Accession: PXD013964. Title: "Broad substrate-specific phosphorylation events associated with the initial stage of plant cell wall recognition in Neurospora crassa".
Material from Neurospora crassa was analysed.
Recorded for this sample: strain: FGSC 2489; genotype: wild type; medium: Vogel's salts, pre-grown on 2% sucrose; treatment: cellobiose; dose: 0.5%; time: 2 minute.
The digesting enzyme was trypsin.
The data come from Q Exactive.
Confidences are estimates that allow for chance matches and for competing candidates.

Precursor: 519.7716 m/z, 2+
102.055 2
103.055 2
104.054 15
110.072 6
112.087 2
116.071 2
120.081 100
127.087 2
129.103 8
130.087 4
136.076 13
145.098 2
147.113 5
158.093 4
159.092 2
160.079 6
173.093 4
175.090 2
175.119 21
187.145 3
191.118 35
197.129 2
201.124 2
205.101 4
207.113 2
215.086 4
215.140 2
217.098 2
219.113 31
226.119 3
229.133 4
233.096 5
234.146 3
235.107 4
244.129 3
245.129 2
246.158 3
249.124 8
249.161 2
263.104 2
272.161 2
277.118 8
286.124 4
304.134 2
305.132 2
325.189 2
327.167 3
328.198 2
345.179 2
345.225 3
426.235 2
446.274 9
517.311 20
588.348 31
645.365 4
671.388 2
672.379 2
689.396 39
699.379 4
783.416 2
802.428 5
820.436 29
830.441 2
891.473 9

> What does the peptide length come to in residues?
Residues: 10.

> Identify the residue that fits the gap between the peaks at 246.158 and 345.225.
They sit 99.067 apart, and that matches valine (V) (residue mass 99.068).

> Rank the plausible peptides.
- FAMTAATVAR, 99%

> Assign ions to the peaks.
175.119 is y1 +R | 246.158 is y2 +A | 345.225 is y3 +V | 446.274 is y4 +T | 517.311 is y5 +A | 588.348 is y6 +A | 689.396 is y7 +T | 820.436 is y8 +M | 891.473 is y9 +A | 219.113 is b2 +FA | 158.093 is y1-17 | 229.133 is y2-17 | 328.198 is y3-17 | 671.388 is y7-18 | 802.428 is y8-18 | 191.118 is a2 | 145.098 is TA-28 internal | 173.093 is TA internal | 201.124 is TV internal | 205.101 is MT-28 internal | 215.086 is MT-18 internal | 226.119 is TAA-18 internal | 233.096 is MT internal | 244.129 is TAA internal | 272.161 is ATV internal | 286.124 is AMT-18 internal | 304.134 is AMT internal | 345.179 is TAAT internal | 104.054 is Imm-M | 112.087 is Imm-R-17 | 120.081 is Imm-F

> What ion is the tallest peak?
The m/z 120.081 peak is Imm-F, meaning the immonium ion of phenylalanine.

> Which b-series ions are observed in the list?
b2.